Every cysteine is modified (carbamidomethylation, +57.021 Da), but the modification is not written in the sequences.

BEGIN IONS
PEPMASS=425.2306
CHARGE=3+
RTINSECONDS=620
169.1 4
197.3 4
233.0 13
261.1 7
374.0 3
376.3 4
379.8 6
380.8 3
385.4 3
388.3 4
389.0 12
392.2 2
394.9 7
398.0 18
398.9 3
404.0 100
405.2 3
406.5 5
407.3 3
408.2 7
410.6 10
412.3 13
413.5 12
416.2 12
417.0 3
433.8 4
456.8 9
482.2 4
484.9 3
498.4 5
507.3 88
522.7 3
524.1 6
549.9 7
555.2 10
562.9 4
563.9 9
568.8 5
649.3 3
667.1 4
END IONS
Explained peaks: 398.0: y7++, 433.8: y8++, 507.3: y9++, 563.9: y10++, 261.1: b2, 408.2: b3, 388.3: b7++, 456.8: b8++, 482.2: y4-NH3, 233.0: a2
Candidates:
- M[Oxidation]IFAKPAHSQK (firm, 99%)
Modified residues: oxidation on M1
Chemical formula: C57H92N16O15S
Monoisotopic mass: 1272.6649 Da
Bonds covered: 6 of 10
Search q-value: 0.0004
Taxon: Trichococcus patagoniensis

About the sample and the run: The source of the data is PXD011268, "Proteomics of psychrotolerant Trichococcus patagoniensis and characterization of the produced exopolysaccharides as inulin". The sample was prepared from Trichococcus patagoniensis. Experimental condition: strain: DSM 18806T; material: cells; treatment: growth at 30 °C; extract: French press lysate, in-gel tryptic digest; fraction: gel slice c. Proteins were proteolysed with trypsin. Spectra from LTQ Orbitrap, fragmentation method CID. Fragment m/z values are accurate only to about 0.5.